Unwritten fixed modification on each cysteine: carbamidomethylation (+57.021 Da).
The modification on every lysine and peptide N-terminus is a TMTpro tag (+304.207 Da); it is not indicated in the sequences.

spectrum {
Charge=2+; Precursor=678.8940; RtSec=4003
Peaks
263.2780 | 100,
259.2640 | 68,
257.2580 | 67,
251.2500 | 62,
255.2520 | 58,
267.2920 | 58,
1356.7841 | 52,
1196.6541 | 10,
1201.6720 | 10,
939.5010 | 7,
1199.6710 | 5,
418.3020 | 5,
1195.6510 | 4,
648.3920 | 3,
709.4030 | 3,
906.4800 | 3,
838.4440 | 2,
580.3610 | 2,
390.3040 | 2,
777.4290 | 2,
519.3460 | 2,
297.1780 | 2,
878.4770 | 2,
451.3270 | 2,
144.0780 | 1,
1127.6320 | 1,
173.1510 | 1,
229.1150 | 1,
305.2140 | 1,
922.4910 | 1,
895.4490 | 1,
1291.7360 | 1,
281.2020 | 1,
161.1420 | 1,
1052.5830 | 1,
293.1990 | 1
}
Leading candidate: LTESNGK
Est. probability: 90%
Modifications: only the fixed ones; Explained intensity: 6%; Backbone bonds with an ion: 4 of 6; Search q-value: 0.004; Protein match: Uncharacterized protein (H671_21199, A0A061HVJ8); Location: 3-9; Taxon: Cricetulus griseus; Residues whose order the peaks leave open: S4-G6
Fragment assignments: 451.3270 y_1; 709.4030 y_4; 838.4440 y_5; 939.5010 y_6; 418.3020 b_1; 519.3460 b_2; 648.3920 b_3; 906.4800 b_6; 922.4910 y_6-NH3; 390.3040 a_1; 305.2140 cleaved tag

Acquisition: The sample analysed here came from Cricetulus griseus. Sample conditions: run type: fraction series; strain: CHO-K1 GS; material: cells; extract: tryptic peptides, high pH reversed-phase fraction; fraction: fraction 1. The sample was digested using trypsin. Instrument used: timsTOF Pro.